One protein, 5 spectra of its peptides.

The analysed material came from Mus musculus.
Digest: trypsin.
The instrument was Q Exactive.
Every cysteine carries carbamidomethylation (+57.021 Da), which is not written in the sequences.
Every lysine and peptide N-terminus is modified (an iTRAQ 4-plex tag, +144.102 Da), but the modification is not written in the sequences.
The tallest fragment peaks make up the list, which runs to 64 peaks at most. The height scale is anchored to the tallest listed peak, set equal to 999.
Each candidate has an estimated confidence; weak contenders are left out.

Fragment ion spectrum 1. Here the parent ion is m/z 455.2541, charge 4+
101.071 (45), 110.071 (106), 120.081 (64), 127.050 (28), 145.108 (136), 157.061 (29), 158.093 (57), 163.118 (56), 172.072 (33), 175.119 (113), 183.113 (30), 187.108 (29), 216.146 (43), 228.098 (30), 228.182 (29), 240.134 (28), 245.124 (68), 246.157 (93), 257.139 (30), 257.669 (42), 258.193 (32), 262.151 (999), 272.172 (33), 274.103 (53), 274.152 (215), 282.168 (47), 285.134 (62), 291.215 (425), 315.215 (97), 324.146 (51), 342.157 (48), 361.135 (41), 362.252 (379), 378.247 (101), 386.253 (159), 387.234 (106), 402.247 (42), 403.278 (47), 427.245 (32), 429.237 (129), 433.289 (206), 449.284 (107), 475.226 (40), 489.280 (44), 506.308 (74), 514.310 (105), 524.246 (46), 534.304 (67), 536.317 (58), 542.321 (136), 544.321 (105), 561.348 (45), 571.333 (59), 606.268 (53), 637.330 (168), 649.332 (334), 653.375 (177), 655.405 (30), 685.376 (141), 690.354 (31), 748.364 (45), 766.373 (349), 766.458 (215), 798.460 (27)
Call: AVAQGNLSSADVQAAK - 99%
What each peak is: 291.215: y_1+; 362.252: y_2+; 433.289: y_3+; 561.348: y_4+; 216.146: b_1+; 315.215: b_2+; 386.253: b_3+; 514.310: b_4+; 571.333: b_5+; 685.376: b_6+; 798.460: b_7+; 544.321: y_4-NH3+; 274.103: internal SAD; 361.135: internal SSAD; 101.071: Imm-Q; 145.108: tag ion

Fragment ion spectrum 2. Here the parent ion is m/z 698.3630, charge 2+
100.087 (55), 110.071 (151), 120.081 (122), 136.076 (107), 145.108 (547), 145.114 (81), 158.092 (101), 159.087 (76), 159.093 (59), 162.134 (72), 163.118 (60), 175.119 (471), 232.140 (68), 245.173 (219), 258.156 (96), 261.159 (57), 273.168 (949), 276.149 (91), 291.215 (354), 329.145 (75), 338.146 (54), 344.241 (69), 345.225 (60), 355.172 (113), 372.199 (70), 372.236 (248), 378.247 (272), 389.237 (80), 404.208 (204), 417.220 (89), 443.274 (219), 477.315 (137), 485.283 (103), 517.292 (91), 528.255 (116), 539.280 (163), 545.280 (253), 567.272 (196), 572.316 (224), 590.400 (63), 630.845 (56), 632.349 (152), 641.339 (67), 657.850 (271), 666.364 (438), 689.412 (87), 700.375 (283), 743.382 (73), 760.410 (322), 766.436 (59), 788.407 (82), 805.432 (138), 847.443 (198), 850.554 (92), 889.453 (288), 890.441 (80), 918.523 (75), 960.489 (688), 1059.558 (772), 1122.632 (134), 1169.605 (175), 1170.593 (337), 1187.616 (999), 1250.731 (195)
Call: QVAEQFLNM(+15.99)R - 99%
What each peak is: 175.119: y_1+; 273.168: b_1+; 372.236: b_2+; 443.274: b_3+; 572.316: b_4+; 700.375: b_5+; 847.443: b_6+; 158.092: y_1-NH3+; 258.156: y_2-CH4SO+; 372.199: y_3-CH4SO+; 485.283: y_4-CH4SO+; 632.349: y_5-CH4SO+; 760.410: y_6-CH4SO+; 889.453: y_7-CH4SO+; 960.489: y_8-CH4SO+; 1059.558: y_9-CH4SO+; 245.173: a_1+; 344.241: a_2+; 666.364: p-CH4SO++; 329.145: internal AEQ; 120.081: Imm-F; 145.108: tag ion

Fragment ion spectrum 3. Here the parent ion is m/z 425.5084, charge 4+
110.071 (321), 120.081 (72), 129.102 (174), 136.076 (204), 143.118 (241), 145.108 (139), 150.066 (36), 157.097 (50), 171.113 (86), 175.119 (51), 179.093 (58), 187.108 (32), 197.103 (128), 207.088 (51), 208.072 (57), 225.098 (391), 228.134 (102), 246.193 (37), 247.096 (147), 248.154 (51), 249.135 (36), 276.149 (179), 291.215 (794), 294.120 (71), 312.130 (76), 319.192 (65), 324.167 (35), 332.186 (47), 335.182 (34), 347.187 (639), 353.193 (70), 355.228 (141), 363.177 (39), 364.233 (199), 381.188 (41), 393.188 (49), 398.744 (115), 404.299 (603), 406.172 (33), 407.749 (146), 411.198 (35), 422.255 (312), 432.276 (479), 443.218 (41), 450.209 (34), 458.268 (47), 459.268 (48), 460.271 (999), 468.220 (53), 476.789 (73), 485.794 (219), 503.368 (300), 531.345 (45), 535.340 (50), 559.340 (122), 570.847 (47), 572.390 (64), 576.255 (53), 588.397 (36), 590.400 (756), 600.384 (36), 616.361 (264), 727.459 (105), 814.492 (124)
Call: MALVGLGVSHSVLK - 99%
What each peak is: 291.215: y_1+; 404.299: y_2+; 503.368: y_3+; 590.400: y_4+; 727.459: y_5+; 364.233: y_5++; 814.492: y_6+; 407.749: y_6++; 485.794: y_8++; 570.847: y_10++; 276.149: b_1+; 347.187: b_2+; 460.271: b_3+; 559.340: b_4+; 616.361: b_5+; 572.390: y_4-H2O+; 355.228: y_5-H2O++; 398.744: y_6-H2O++; 476.789: y_8-H2O++; 248.154: a_1+; 319.192: a_2+; 432.276: a_3+; 531.345: a_4+; 129.102: internal VG-CO; 143.118: internal GL-CO; 157.097: internal VG; 171.113: internal GL; 187.108: internal VS; 197.103: internal SH-CO; 207.088: internal SH-H2O; 225.098: internal SH; 228.134: internal GLG; 294.120: internal SHS-H2O; 312.130: internal SHS; 324.167: internal VSH; 381.188: internal GVSH; 411.198: internal VSHS; 110.071: Imm-H; 145.108: tag ion

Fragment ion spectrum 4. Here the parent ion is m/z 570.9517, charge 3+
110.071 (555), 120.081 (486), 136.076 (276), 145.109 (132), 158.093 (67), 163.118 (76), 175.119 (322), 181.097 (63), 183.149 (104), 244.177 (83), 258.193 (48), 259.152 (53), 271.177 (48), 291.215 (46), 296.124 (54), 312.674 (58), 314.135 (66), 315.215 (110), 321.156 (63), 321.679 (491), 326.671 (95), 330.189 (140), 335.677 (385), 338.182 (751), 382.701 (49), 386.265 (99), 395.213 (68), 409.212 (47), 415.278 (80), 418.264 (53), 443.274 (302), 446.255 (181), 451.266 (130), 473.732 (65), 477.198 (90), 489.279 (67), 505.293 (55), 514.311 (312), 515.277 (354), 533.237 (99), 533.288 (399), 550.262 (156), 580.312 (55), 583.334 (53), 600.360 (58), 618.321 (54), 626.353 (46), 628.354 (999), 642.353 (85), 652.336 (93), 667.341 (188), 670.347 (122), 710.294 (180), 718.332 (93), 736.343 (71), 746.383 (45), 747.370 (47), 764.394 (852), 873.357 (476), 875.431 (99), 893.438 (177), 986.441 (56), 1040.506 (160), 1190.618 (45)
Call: NALANPLYCPDYR - 99%
What each peak is: 175.119: y_1+; 338.182: y_2+; 550.262: y_4+; 710.294: y_5+; 873.357: y_6+; 986.441: y_7+; 259.152: b_1+; 330.189: b_2+; 443.274: b_3+; 514.311: b_4+; 628.354: b_5+; 158.093: y_1-NH3+; 321.156: y_2-NH3+; 533.237: y_4-NH3+; 718.332: y_12-NH3++; 415.278: a_3+; 600.360: a_5+; 136.076: Imm-Y; 145.109: tag ion
Looks chimeric with: VAMSHFEPSEYIR (3+, m/z 570.62): 315.215: b_2+; 446.255: b_3+; 451.266: y_3+; 533.288: b_4+; 580.312: y_4+; 667.341: y_5+; 670.347: b_5+; 764.394: y_6+; 893.438: y_7+; 1040.506: y_8+

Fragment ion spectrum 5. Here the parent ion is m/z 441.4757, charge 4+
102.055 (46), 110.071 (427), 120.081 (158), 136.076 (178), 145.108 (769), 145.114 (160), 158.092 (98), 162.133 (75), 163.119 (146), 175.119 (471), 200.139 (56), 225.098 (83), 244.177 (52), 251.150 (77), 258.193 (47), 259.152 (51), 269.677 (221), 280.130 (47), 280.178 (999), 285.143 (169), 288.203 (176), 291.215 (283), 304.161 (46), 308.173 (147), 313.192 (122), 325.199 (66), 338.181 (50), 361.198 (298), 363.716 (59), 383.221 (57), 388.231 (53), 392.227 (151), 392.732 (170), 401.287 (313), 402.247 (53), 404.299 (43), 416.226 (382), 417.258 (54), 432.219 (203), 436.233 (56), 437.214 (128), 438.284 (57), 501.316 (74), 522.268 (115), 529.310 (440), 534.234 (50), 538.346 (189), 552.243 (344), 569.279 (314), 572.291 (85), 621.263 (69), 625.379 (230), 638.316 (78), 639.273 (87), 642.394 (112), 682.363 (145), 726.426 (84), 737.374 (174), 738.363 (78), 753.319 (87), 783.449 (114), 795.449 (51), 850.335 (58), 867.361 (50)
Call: YEDSNNLGTSHLLR - 99%
What each peak is: 175.119: y_1+; 288.203: y_2+; 401.287: y_3+; 538.346: y_4+; 269.677: y_4++; 625.379: y_5+; 313.192: y_5++; 726.426: y_6+; 363.716: y_6++; 783.449: y_7+; 392.227: y_7++; 308.173: b_1+; 437.214: b_2+; 552.243: b_3+; 639.273: b_4+; 753.319: b_5+; 867.361: b_6+; 158.092: y_1-NH3+; 383.221: y_7-H2O++; 534.234: b_3-H2O+; 621.263: b_4-H2O+; 850.335: b_6-NH3+; 280.178: a_1+; 225.098: internal SH; 251.150: internal HL; 338.181: internal SHL; 102.055: Imm-E; 110.071: Imm-H; 136.076: Imm-Y; 145.108: tag ion

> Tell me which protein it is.
Cytochrome b-c1 complex subunit 2, mitochondrial (Uqcrc2, Q9DB77).

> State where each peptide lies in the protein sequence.
YEDSNNLGTSHLLR (71-84), NALANPLYCPDYR (184-196), MALVGLGVSHSVLK (218-231), QVAEQFLNMR (232-241), AVAQGNLSSADVQAAK (360-375).

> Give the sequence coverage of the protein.
Coverage 15% (67/453 residues).